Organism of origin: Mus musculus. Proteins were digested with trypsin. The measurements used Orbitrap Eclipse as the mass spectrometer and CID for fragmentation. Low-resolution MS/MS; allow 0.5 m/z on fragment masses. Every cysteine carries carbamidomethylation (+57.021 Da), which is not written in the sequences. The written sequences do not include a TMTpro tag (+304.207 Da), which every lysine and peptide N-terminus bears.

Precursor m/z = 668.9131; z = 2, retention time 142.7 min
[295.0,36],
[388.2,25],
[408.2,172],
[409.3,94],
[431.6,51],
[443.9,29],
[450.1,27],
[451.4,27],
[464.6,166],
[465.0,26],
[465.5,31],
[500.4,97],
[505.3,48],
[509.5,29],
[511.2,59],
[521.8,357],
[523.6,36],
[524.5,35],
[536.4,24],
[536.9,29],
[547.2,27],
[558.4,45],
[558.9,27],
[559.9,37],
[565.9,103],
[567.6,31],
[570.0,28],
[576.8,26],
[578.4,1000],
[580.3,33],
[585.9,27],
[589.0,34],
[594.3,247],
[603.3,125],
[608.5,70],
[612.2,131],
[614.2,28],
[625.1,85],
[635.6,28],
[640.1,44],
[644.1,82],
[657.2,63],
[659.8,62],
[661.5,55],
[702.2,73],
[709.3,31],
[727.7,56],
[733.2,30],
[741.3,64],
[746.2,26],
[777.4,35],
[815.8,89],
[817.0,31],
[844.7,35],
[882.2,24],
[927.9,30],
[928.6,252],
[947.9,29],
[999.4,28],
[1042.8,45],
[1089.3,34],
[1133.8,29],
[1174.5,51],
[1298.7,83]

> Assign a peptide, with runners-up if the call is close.
VANILINLY
How sure: 0.98
Other contenders: none close

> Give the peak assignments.
b6 928.6
b5 815.8
b7 1042.8